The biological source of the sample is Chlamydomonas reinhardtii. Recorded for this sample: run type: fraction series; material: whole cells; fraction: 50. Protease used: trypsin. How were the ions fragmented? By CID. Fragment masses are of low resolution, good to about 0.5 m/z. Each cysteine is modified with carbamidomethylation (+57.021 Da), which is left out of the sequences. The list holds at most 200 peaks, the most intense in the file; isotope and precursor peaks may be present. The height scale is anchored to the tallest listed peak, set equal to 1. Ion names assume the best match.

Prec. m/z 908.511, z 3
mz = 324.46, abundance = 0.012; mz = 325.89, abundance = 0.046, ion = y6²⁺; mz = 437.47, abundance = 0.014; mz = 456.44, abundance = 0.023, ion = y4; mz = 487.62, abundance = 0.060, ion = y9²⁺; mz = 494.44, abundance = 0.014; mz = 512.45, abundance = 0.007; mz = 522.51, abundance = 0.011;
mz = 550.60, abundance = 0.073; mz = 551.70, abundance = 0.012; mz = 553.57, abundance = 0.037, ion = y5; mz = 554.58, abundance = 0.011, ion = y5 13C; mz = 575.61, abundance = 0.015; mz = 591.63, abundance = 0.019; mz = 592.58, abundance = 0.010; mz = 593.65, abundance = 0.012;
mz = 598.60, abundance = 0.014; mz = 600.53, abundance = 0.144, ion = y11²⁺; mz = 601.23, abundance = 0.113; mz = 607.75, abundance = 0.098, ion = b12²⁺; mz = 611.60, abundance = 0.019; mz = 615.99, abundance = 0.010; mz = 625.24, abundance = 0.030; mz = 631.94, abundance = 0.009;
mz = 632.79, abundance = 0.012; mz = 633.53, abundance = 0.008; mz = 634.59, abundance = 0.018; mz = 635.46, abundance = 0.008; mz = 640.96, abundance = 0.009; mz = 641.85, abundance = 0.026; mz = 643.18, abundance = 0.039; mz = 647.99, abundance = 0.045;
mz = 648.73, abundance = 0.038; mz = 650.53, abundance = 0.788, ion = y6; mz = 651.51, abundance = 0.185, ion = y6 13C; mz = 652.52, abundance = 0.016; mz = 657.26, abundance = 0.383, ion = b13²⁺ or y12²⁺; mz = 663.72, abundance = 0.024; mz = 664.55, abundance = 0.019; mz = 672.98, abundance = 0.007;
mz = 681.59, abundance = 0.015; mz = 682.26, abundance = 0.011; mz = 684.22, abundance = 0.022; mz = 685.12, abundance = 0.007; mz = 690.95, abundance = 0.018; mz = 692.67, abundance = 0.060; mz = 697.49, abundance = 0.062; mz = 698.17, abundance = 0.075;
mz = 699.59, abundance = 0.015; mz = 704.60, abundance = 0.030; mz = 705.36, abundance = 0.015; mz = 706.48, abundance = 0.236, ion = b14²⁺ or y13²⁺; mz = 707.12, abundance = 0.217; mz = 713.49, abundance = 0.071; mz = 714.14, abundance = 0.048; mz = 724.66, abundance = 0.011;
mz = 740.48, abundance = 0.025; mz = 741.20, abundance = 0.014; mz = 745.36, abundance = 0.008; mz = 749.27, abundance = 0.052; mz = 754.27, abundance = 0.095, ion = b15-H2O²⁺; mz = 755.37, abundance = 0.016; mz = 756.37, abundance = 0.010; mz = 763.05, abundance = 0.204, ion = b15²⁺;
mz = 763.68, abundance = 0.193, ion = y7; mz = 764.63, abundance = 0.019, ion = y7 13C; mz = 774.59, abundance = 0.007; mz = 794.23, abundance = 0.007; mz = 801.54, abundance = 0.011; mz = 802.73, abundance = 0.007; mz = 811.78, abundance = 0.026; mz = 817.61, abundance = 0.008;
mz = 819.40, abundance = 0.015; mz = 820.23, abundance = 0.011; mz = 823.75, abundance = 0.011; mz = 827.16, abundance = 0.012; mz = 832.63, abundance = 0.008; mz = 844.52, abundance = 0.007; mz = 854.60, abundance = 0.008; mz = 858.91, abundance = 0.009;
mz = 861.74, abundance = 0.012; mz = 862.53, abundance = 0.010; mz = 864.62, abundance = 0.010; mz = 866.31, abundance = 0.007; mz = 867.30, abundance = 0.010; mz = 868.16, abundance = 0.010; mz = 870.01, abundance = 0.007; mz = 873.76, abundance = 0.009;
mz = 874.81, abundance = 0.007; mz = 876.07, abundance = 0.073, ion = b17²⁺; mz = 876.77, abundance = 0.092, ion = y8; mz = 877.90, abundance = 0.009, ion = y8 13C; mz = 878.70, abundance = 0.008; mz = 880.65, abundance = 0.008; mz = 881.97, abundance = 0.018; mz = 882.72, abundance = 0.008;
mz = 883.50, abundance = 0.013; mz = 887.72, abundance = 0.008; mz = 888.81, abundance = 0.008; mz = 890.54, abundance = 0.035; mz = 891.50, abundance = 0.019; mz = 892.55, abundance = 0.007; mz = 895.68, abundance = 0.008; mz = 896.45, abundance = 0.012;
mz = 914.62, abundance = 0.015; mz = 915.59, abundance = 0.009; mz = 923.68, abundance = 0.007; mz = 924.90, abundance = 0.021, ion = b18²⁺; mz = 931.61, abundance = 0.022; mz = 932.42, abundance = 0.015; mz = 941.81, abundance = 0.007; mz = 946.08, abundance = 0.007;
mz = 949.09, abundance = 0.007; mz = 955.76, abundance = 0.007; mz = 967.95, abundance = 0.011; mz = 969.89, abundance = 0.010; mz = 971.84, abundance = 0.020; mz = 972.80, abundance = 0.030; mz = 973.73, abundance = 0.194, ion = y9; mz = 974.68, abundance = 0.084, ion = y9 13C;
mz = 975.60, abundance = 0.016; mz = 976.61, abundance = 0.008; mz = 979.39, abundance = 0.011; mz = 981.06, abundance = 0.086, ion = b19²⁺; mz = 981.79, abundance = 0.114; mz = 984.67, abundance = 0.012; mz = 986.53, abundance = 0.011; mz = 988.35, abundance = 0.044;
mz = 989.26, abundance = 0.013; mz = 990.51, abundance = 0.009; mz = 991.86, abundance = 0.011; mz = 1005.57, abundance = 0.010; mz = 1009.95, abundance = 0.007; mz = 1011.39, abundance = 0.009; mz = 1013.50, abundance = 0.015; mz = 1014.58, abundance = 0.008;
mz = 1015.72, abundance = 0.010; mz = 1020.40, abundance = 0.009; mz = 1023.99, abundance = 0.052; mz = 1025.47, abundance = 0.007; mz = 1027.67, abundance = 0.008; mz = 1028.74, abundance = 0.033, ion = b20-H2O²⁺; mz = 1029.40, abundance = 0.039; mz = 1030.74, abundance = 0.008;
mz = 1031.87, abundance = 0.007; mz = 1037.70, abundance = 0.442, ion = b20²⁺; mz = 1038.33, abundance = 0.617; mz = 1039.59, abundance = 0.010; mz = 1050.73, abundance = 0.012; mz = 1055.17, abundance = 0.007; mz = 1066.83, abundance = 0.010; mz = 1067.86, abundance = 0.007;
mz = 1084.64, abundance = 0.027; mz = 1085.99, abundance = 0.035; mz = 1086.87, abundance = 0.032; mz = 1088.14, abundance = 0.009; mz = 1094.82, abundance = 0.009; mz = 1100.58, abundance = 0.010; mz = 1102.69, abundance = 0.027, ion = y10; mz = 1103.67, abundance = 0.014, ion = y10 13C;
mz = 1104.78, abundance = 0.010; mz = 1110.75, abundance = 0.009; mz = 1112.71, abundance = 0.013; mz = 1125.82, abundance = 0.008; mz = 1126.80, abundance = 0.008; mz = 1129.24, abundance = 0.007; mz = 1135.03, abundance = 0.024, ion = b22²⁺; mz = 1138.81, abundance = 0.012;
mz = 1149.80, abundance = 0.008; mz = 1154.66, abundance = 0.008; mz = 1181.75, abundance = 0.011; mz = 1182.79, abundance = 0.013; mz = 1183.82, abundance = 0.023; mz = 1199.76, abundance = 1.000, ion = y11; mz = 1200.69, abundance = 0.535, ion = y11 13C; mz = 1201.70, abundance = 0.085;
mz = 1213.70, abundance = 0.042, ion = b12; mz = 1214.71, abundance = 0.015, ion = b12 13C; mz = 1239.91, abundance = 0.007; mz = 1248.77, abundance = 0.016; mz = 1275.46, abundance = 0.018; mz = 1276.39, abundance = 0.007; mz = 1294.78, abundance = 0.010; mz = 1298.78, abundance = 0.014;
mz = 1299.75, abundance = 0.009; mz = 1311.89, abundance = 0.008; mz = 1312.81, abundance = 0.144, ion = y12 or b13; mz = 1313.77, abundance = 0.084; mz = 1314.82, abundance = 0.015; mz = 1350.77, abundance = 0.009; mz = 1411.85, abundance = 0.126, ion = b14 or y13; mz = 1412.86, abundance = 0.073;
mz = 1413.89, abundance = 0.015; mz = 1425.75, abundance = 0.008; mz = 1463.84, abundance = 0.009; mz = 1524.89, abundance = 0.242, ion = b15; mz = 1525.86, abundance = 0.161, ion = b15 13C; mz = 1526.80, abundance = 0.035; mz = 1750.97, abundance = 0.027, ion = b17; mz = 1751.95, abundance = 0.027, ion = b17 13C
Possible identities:
- YGSLHGSVLGLEVVLPEPLLPPPPSR [0.99]
Modified residues: none | Formula: C127H203N31O35 | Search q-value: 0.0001 | Source protein: FAD-binding PCMH-type domain-containing protein (CHLRE_08g370550v5, A0A2K3DH85) | Position in protein: 175-200 | Neutral mass: 2722.511 Da | Residues whose order the peaks leave open: Y1-E12, V13-L15, P23-R26